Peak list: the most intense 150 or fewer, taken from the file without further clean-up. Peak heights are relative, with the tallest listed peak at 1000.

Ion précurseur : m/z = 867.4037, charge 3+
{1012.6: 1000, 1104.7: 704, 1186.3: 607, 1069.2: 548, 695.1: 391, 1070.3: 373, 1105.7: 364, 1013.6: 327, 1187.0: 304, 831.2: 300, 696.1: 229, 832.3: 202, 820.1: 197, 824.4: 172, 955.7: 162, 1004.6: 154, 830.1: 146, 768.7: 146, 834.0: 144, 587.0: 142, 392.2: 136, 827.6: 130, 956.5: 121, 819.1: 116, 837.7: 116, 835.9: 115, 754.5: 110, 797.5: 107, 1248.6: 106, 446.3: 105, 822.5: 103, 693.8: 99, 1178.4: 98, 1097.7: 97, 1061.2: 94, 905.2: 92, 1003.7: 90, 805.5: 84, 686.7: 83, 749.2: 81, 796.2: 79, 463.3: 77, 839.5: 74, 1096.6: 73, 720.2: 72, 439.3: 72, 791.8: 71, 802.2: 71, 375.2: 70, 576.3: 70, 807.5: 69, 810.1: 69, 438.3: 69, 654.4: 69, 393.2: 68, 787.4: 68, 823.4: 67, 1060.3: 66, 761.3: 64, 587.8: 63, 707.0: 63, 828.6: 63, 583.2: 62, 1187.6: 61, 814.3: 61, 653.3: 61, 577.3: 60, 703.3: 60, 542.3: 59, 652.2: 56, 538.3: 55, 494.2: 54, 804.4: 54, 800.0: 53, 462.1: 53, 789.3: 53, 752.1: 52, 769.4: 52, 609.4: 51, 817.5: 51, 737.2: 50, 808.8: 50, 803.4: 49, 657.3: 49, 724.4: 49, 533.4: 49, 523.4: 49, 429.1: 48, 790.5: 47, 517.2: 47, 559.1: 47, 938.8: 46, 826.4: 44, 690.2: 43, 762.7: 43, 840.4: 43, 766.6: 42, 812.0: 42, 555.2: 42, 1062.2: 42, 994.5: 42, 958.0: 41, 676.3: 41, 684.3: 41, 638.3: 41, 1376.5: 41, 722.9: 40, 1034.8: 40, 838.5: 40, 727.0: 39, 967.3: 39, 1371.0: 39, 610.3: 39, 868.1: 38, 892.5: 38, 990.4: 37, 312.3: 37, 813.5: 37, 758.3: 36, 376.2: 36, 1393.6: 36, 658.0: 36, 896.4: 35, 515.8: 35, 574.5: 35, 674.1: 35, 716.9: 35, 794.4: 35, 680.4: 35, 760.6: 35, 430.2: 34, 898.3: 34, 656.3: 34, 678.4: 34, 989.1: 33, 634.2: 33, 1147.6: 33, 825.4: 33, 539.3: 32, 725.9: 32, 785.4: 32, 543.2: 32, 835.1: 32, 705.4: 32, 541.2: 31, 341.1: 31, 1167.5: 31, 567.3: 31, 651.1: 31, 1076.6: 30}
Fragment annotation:
676.3: y5
587.0: y8^2 +PY(ph)R
686.7: y10^2 +AE
768.7: y11^2 +Y
819.1: y12^2 +T
905.2: y14^2 +TA
955.7: y15^2 +T
1012.6: y16^2 +N
1069.2: y17^2 +L
1104.7: y18^2 +A
1186.3: y19^2 +Y
392.2: b3 +NNY
463.3: b4 +A
576.3: b5 +L
690.2: b6 +N
892.5: b8 +TT
1003.7: y16-18^2
446.3: b4-17
Possible sequences:
#1 NNYALNTTATYAEPY(ph)RPIQYR as its M+1 isotope - 55%
#2 NNYALNTTATYAEPYRPIQY(ph)R as its M+1 isotope - 40%
Species: Homo sapiens
Neutral mass: 2599.189 Da (M+1 peak)

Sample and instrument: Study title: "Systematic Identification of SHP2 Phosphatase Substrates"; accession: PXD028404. This sample is of Homo sapiens origin. Sample conditions: strain: HEK293 SHP2 knockout; material: cells; genotype: SHP2 C459S/D425A substrate-trapping mutant. Protein digestion was performed with trypsin. MS/MS on LTQ Orbitrap Velos, fragmentation by CID. Fragment masses are of low resolution, good to about 0.5 m/z.